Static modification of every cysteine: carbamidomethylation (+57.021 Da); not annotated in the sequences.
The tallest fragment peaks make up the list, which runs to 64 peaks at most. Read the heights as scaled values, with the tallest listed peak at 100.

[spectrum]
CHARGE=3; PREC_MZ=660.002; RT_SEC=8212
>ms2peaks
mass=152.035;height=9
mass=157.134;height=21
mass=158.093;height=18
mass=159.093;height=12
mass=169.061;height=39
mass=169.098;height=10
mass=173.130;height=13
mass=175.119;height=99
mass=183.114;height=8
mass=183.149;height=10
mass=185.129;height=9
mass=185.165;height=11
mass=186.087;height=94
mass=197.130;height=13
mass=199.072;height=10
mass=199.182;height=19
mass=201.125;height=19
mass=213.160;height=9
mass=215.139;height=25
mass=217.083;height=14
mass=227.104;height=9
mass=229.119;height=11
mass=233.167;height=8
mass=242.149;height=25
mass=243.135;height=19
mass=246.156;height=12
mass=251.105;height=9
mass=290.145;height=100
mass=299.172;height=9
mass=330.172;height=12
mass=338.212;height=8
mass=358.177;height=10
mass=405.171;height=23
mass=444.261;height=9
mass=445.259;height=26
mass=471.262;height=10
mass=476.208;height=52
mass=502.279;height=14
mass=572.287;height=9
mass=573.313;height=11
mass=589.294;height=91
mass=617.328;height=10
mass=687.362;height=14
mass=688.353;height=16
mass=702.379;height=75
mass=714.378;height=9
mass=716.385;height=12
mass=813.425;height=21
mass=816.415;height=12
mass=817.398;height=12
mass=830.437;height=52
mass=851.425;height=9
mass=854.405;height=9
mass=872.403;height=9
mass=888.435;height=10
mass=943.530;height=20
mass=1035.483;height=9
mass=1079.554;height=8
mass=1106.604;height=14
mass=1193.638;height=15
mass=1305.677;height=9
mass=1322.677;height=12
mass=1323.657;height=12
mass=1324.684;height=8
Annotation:
y1	175.119
y2	290.145
y3	405.171
y4	476.208
y5	589.294
y6	702.379
y7	830.437
y8	943.530
y9	1106.604
y10	1193.638
y11	1322.677
b2	186.087
b3	299.172
b9	872.403
b10	1035.483
y7-NH3	813.425
y16-NH3²⁺	888.435
b2-NH3	169.061
b9-H2O	854.405
a2	158.093
int(LA-CO)	157.134
int(LA)	185.129
int(ES-H2O)	199.072
int(VE-CO)	201.125
int(ES)	217.083
int(VE)	229.119
int(QI)	242.149
int(SY)	251.105
Best candidate: GQIGSNVESYLQLLADDR - near certain
Modified residues: none
Molecular formula: C84H136N24O31
Protein: NRDE family protein (Rmet_1832, Q1LMB5)
Location: 186-203
Species: Cupriavidus metallidurans
Precursor neutral mass: 1976.984 Da
Stretches of unproven order: G1-Q2, G4-V7

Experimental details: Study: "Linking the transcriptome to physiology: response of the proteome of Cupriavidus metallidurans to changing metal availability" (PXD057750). organism=Cupriavidus metallidurans CH34. Conditions of this sample: medium: Tris-buffered mineral salt medium with sodium gluconate. Protease: trypsin. Acquisition: HCD on Orbitrap Exploris 480.